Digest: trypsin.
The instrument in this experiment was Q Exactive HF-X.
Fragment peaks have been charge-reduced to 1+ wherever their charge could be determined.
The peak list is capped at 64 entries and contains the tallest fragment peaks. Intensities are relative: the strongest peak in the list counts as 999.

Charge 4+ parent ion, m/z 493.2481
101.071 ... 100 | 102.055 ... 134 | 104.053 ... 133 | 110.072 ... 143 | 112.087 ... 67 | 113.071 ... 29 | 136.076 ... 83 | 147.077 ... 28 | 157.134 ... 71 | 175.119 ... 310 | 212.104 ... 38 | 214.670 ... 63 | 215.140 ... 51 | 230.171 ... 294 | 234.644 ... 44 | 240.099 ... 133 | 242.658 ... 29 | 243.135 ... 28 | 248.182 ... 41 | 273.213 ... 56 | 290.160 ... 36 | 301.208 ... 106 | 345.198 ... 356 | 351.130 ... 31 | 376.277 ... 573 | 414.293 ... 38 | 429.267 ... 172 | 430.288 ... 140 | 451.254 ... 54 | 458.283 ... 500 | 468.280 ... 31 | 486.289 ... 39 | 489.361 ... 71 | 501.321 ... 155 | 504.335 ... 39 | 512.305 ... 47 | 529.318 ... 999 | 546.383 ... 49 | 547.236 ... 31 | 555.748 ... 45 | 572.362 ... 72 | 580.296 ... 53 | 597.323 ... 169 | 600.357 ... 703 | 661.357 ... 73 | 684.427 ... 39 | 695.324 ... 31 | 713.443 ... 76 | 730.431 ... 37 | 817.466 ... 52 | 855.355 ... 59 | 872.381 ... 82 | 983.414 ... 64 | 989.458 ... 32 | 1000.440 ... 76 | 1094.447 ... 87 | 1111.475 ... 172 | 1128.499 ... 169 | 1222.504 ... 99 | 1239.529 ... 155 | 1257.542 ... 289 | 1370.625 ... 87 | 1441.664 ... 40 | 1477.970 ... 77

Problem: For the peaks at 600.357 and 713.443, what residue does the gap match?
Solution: The gap amounts to 113.086; the matching residue is leucine or isoleucine (L/I) at residue mass 113.084.

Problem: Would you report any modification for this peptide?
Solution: Yes - a TMT 6/10/11-plex tag on the N-terminus and carbamidomethylation on C9.

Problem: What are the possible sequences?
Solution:
1. (+229.16)-DLAALEQQC(+57.02)DEHRR, very strong

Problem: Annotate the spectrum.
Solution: 175.119 is y1 +R | 468.280 is y3 +HR | 234.644 is y3^2 | 597.323 is y4 +E | 872.381 is y6 +C(+57.02)D | 1000.440 is y7 +Q | 1128.499 is y8 +Q | 1257.542 is y9 +E | 1370.625 is y10 +L | 1441.664 is y11 +A | 345.198 is b1 +(+229.16)-D | 458.283 is b2 +L | 529.318 is b3 +A | 600.357 is b4 +A | 713.443 is b5 +L | 451.254 is y3-17 | 580.296 is y4-17 | 290.160 is y4-18^2 | 695.324 is y5-17 | 855.355 is y6-17 | 983.414 is y7-17 | 1111.475 is y8-17 | 555.748 is y8-18^2 | 1239.529 is y9-18 | 430.288 is a2 | 501.321 is a3 | 572.362 is a4 | 215.140 is int(LE-28) | 243.135 is int(LE) | 101.071 is immonium Q | 102.055 is immonium E | 110.072 is immonium H | 112.087 is immonium R-17 | 230.171 is tag ion

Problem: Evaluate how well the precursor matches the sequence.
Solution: Theoretical m/z 493.2482; mass error -0.3 ppm.